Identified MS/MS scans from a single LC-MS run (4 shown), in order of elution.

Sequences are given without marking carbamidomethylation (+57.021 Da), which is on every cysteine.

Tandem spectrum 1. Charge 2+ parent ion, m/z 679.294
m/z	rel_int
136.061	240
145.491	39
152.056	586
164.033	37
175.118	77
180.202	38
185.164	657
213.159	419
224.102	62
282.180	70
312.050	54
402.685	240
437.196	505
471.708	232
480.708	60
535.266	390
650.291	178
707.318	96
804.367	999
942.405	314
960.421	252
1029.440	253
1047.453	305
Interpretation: VLSSS[+79.9663]PGDSCLR
Reliability: probable, 95%
Protein: Pumilio homolog 1 (PUM1, Q14671)
Cleavage: one end was not made by the enzyme
Stretches of unproven order: V1-L2, S3-S5, S9-L11
Peak annotations:
mz,ion
175.118,y1
185.164,a2
213.159,b2
282.180,b3-18
402.685,y7(2+)
437.196,y8-98(2+)
480.708,y9-98(2+)
535.266,y4
650.291,y5
707.318,y6
804.367,y7
960.421,y9-98
1047.453,y10-98

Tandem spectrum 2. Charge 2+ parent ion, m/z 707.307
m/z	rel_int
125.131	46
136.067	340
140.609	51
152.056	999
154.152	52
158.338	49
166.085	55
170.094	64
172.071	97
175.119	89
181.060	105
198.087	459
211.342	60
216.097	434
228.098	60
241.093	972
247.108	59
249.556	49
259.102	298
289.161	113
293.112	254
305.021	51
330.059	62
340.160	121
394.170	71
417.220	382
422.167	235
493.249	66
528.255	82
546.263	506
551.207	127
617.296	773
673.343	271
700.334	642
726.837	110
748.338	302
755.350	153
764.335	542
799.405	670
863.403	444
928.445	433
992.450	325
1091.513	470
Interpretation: [+43.0058]-SQYEVM[+15.9949]AEQNR
Reliability: probable, 90%
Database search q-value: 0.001
Protein: Keratin, type I cytoskeletal 19 (KRT19, P08727)
Stretches of unproven order: S1-Q2
Peak annotations:
mz,ion
175.119,y1
241.093,b2-18
247.108,VM[+15.9949] internal
259.102,b2
289.161,y2
293.112,YE internal
394.170,a3
417.220,y3
422.167,b3
528.255,y4-18
546.263,y4
551.207,b4
617.296,y5
700.334,y6-64
764.335,y6
799.405,y7-64
863.403,y7
928.445,y8-64
992.450,y8
1091.513,y9-64

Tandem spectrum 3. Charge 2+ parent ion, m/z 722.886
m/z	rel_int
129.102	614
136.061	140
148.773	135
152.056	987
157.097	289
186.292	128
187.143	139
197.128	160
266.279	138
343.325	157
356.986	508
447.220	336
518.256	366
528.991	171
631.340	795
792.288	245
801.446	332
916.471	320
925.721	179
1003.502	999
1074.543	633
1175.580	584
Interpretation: GVLTASDGLLAGNEK
Reliability: secure, 99%
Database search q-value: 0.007
Protein: Keratin, type I cytoskeletal 19 (KRT19, P08727)
Cleavage: one end was not made by the enzyme
Stretches of unproven order: G1-V2, G8-L9, G12-K15
Peak annotations:
mz,ion
129.102,a2
157.097,b2
447.220,y4
518.256,y5
631.340,y6
801.446,y8
916.471,y9
1003.502,y10
1074.543,y11
1175.580,y12

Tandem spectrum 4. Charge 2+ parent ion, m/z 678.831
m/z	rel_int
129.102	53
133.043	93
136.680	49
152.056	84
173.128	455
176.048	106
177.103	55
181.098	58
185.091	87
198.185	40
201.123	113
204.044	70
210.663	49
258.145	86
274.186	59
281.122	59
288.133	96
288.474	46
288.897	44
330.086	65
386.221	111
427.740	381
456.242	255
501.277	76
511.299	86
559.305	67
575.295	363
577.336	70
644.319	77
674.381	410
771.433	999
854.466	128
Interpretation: TVGFT[+79.9663]PPTSLTR
Reliability: secure, 99%
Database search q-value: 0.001
Protein: Coiled-coil domain-containing protein 6 (CCDC6, Q16204)
Cleavage: one end was not made by the enzyme
Stretches of unproven order: T1-V2, F4-T5, T8-R12
Peak annotations:
mz,ion
173.128,a2
201.123,b2
258.145,b3
386.221,y7(2+)
427.740,y8-98(2+)
501.277,y9-98(2+)
577.336,y5
674.381,y6
771.433,y7
854.466,y8-98

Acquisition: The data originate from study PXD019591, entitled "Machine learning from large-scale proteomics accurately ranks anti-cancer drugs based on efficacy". Source organism: Homo sapiens. Conditions of this sample: material: cancer cell line. Enzymatic digestion was performed using trypsin. Measurements were performed with Q Exactive Plus as the instrument.